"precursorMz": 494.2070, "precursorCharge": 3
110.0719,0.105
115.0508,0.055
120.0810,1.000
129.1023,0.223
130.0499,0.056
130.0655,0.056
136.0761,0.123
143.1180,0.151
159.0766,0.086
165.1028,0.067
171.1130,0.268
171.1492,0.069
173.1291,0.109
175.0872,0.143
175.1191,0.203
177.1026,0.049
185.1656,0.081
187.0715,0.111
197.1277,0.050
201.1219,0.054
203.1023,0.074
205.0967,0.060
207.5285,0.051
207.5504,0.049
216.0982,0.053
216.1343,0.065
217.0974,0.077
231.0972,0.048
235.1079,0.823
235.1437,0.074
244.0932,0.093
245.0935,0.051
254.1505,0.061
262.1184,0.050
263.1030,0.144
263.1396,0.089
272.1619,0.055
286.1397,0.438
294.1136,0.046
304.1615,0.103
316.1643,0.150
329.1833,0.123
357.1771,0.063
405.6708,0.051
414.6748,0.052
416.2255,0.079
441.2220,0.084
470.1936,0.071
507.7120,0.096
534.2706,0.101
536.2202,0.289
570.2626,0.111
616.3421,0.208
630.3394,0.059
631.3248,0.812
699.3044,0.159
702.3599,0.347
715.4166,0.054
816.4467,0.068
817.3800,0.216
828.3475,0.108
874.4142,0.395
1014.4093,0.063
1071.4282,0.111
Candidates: {"DFFGGEEEEHER": 0.99}
Mods: none
Theoretical neutral mass: 1479.5903 Da
Matched intensity: 40%
Source protein: non-specific serine/threonine protein kinase (BJF96_g10249, A0A2J8FH47)
Residues: 634-645
Taxon: Verticillium dahliae
Measured neutral mass: 1479.599 Da
Labelled peaks: y1 +R 175.1191 | y2 +E 304.1615 | y3 +H 441.2220 | y4 +E 570.2626 | y5 +E 699.3044 | y6 +E 828.3475 | y6^2 414.6748 | y8 +GE 1014.4093 | y8^2 507.7120 | y9 +G 1071.4282 | y9^2 536.2202 | b2 +DF 263.1030 | y6-H2O^2 405.6708 | y7-H2O^2 470.1936 | b2-H2O 245.0935 | a2 235.1079 | int(GGE) 244.0932 | int(FGG) 262.1184 | imm H 110.0719 | imm F 120.0810

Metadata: Digestion of the proteins employed trypsin. Tandem mass spectra were obtained on Q Exactive by means of HCD fragmentation.